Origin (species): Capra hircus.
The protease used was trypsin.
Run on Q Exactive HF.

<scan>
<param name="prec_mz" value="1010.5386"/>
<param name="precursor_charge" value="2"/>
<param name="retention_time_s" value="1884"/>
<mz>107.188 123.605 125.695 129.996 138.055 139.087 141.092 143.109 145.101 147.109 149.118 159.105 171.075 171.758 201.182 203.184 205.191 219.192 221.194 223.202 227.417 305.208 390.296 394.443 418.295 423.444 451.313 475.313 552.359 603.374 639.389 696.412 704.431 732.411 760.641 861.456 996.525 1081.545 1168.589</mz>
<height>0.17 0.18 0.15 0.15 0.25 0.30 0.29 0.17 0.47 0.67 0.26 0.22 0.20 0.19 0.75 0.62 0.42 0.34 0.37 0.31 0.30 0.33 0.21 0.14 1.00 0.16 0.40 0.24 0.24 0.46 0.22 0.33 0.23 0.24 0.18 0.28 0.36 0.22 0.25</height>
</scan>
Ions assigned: b1 at 418.295 | b3 at 603.374 | y1 at 451.313 | intact tag at 305.208 | y4 at 696.412 | b5 at 861.456 | b8 at 1168.589 | b2 at 475.313 | y2 at 552.359 | b4 at 732.411 | b7 at 1081.545 | y3 at 639.389 | a1 at 390.296
Assignment: (+304.21)-IGQEEYGSGVGSTK(+304.21) [high, 99%]
Error: -5.3 ppm | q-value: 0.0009 | Organism: Capra hircus | Residues the ladder does not order: Y6-G7, G9-V10